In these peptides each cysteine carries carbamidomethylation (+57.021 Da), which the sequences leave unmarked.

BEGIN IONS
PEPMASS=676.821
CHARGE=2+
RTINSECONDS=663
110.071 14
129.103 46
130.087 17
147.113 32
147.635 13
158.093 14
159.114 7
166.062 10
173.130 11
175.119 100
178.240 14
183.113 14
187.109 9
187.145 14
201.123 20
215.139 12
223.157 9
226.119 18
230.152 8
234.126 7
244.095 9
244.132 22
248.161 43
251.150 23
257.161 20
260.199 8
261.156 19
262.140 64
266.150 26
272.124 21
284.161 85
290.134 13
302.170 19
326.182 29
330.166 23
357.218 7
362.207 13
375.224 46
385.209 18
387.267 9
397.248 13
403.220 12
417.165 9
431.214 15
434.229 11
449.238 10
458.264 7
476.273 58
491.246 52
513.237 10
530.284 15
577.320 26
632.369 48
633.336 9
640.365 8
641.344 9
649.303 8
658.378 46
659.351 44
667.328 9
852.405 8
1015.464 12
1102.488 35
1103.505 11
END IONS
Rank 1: LHSYANPEHER
Conf.: 99%
Calculated monoisotopic mass: 1351.6269 Da; Intensity explained: 17%; Bonds covered: 5 of 10; Neutral mass: 1351.627 Da; Specificity: one end was not made by the enzyme
Fragment assignments:
H immonium: 110.071
y1-17: 158.093
y1: 175.119
a2: 223.157
b2: 251.150
y5-18: 649.303
y5: 667.328
y7: 852.405
y8: 1015.464
y9: 1102.488

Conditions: This sample is of Moorella thermoacetica ATCC 39073 origin. Recorded for this sample: strain: ATCC 39073. Peptides were generated by digestion with trypsin. For these measurements the instrument was Orbitrap Fusion Lumos and fragmentation was done by HCD.